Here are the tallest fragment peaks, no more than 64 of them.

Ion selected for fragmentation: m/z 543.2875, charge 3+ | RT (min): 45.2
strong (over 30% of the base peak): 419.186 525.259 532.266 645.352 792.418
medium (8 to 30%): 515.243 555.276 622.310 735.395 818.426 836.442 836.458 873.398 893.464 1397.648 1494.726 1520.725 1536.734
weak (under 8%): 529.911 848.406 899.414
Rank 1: LPGQEPITFLLEDR (0.98)
Chemical formula: C74H118N18O23; Theoretical neutral mass: 1626.8617 Da; Share of listed intensity explained: 78%; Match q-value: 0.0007; Measured neutral mass: 1626.841 Da; Order not shown by the fragments: L1-E5, E12-R14
Labelled peaks:
419.186 → y(3)
532.266 → y(4)
645.352 → y(5)
792.418 → y(6)
893.464 → y(7)
525.259 → b(5)
622.310 → b(6)
735.395 → b(7)
836.458 → b(8)
515.243 → y(4)-NH3
818.426 → b(8)-H2O

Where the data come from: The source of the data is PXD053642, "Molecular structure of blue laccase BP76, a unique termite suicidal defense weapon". Species of origin: Neocapritermes taracua. Digestion enzyme: trypsin. Source instrument: timsTOF SCP.